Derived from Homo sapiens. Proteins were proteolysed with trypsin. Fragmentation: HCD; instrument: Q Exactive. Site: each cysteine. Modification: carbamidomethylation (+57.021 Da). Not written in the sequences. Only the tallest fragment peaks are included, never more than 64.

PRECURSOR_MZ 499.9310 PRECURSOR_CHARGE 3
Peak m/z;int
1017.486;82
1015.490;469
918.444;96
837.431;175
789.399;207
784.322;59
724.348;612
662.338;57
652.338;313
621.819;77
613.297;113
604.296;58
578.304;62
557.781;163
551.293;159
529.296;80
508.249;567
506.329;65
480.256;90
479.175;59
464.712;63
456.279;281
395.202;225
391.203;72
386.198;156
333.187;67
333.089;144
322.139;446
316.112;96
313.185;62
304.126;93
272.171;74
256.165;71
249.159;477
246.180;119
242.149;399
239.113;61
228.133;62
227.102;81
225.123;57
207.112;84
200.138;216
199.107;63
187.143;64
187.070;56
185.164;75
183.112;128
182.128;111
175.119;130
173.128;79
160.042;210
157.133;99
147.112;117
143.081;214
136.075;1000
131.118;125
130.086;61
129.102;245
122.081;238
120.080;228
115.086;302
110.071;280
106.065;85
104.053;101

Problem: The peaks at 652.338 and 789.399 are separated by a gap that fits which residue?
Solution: The peaks are 137.061 apart, matching histidine (H) with residue mass 137.059.

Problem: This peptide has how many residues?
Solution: The peptide has 14 residues.

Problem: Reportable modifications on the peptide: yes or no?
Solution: No reportable modification.

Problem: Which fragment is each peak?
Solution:
* 175.119 = y1
* 333.187 = y3
* 480.256 = y4
* 551.293 = y5
* 652.338 = y6
* 789.399 = y7
* 395.202 = y7(2+)
* 918.444 = y8
* 1015.490 = y9
* 508.249 = y9(2+)
* 557.781 = y10(2+)
* 621.819 = y11(2+)
* 143.081 = b2
* 256.165 = b3
* 662.338 = b13(2+)
* 386.198 = y7-18(2+)
* 613.297 = y11-17(2+)
* 115.086 = a2
* 313.185 = int ALQ
* 110.071 = imm H
* 120.080 = imm F

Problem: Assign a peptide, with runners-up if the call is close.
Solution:
- AALQVPEHTAFGTR	near certain

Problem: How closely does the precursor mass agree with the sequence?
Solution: Error -1.6 ppm vs. calculated m/z 499.9318.